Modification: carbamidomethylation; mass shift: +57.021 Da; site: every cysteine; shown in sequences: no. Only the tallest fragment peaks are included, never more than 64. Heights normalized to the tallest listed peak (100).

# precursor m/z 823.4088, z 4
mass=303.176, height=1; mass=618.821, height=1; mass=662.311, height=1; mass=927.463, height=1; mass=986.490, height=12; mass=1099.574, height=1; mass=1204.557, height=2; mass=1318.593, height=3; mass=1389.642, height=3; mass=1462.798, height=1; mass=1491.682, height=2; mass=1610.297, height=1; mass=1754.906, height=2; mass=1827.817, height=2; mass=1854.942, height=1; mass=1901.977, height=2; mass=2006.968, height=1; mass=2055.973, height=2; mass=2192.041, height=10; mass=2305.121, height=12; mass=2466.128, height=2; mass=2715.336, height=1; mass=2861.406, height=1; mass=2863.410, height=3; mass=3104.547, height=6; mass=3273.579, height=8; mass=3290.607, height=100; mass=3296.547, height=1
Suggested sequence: ADNKFN[+0.9840]KEQQNAFYEILHLPNLTEEQR
Certainty: very weak
Next best: ADN[+0.9840]KFNKEQQNAFYEILHLPNLTEEQR, very weak; ADNKFNKEQQ[+0.9840]NAFYEILHLPNLTEEQR, very weak; ADNKFNKEQ[+0.9840]QNAFYEILHLPNLTEEQR, very weak
Species: Staphylococcus aureus; Precursor neutral mass: 3289.606 Da
Fragment annotation, assuming the first: 303.18 y2 | 618.82 y10(2+) | 662.31 y5 | 986.49 y8 | 1099.57 y9 | 1204.56 b10 | 1318.59 b11 | 1389.64 b12 | 1462.80 y12 | 1610.30 y26(2+) | 1754.91 y14 | 1901.98 y15 | 2192.04 b18 | 2305.12 b19 | 2715.34 y22 | 3104.55 y25 | 3290.61 prec

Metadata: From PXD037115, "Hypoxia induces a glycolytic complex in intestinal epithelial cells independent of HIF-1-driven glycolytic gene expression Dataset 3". Taxonomy: Homo sapiens. Sample details: strain: Caco-2; material: cells. The sample was digested using trypsin. MS used: Q Exactive. Fragment peaks have been charge-reduced to 1+ wherever their charge could be determined.